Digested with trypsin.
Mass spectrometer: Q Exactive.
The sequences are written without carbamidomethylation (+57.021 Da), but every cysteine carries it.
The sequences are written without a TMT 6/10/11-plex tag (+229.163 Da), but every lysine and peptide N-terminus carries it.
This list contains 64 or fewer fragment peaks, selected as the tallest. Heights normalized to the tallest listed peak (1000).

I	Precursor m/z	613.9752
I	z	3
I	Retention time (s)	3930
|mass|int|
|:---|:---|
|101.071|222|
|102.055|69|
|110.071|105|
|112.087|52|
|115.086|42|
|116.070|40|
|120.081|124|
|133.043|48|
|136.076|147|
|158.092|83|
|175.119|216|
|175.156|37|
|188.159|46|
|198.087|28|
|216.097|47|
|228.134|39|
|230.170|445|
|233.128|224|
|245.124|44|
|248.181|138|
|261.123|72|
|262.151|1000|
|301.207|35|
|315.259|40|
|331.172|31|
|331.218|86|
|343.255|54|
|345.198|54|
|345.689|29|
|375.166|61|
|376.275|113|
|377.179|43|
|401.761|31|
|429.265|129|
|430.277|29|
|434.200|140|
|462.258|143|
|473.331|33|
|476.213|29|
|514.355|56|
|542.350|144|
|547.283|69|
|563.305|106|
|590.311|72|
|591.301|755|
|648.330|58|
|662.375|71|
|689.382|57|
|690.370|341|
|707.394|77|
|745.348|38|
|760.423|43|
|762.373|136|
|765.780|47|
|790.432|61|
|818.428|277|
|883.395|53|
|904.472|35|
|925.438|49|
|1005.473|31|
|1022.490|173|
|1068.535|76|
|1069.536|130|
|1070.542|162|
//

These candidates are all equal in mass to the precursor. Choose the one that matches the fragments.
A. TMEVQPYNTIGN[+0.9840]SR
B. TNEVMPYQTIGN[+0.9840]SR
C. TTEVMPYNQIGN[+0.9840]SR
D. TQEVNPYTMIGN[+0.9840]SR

Candidate A: TMEVQPYNTIGN[+0.9840]SR. Matched b and y ions by option: 14 for A, 7 for B, 6 for C and 6 for D.

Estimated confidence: 99%
Interpreted peaks: 101.071 imm Q, 102.055 imm E, 112.087 imm R-NH3, 136.076 imm Y, 158.092 y1-NH3, 175.119 y1, 198.087 int NT-H2O, 216.097 int NT, 228.134 int VQ, 230.170 tag ion, 233.128 int PY-CO, 245.124 y2-NH3, 261.123 int PY, 262.151 y2, 331.218 b1, 375.166 int PYN, 377.179 y3, 434.200 y4, 462.258 b2, 476.213 int PYNT, 547.283 y5, 563.305 a3, 591.301 b3, 648.330 y6, 662.375 a4, 690.370 b4, 745.348 y7-NH3, 762.373 y7, 790.432 a5, 818.428 b5, 925.438 y8, 1022.490 y9